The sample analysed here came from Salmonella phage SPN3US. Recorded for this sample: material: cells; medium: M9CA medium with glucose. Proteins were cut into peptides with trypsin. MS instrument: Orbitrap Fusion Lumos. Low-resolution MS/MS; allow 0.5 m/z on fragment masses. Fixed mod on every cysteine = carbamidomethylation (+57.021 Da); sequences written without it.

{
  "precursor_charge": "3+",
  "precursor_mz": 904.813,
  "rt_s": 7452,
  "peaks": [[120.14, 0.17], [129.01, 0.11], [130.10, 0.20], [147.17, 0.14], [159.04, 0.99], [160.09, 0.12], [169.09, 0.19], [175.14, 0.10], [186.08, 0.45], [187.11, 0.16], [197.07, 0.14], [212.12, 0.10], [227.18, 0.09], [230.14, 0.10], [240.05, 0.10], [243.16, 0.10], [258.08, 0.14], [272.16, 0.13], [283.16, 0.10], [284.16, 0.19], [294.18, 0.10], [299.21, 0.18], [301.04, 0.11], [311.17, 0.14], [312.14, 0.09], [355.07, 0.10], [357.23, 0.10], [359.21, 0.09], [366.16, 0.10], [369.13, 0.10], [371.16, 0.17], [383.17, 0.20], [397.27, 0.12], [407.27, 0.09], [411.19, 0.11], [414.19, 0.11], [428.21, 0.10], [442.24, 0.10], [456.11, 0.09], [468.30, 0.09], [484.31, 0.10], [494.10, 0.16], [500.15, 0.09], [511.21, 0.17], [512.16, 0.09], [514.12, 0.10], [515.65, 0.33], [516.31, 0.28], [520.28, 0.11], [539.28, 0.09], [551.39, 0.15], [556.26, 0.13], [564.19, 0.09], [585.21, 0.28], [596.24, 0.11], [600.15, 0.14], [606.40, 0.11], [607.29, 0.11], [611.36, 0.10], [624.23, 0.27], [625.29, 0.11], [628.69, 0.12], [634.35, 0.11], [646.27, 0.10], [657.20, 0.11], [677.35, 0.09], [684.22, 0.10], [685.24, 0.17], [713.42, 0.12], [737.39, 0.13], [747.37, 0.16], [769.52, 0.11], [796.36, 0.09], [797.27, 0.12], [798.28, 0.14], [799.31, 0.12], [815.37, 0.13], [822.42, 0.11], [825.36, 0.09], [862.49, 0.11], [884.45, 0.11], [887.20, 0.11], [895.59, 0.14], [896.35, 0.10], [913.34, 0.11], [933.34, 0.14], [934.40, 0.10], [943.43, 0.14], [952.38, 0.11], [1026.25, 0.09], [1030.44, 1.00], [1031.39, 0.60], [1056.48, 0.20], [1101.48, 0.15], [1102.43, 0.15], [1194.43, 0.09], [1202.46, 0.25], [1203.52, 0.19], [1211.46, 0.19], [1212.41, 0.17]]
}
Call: GQLEQELLDNAWLTAPADLNILFK [99%]
Chemical formula: C124H194N30O38; Intensity explained: 40%; Bonds covered: 18 of 23; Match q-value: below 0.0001; Neutral mass: 2711.417 Da
Fragment assignments: 120.14 = F immonium, 147.17 = y1, 159.04 = W immonium, 186.08 = b2, 294.18 = y2, 299.21 = b3, 407.27 = y3, 428.21 = b4, 515.65 = y9(2+), 520.28 = y4, 556.26 = b5, 634.35 = y5, 685.24 = b6, 747.37 = y6, 798.28 = b7, 862.49 = y7, 933.34 = y8, 934.40 = y8 M+1, 1030.44 = y9, 1031.39 = y9 M+1, 1101.48 = y10, 1202.46 = y11, 1203.52 = y11 M+1, 1211.46 = b11, 1212.41 = b11 M+1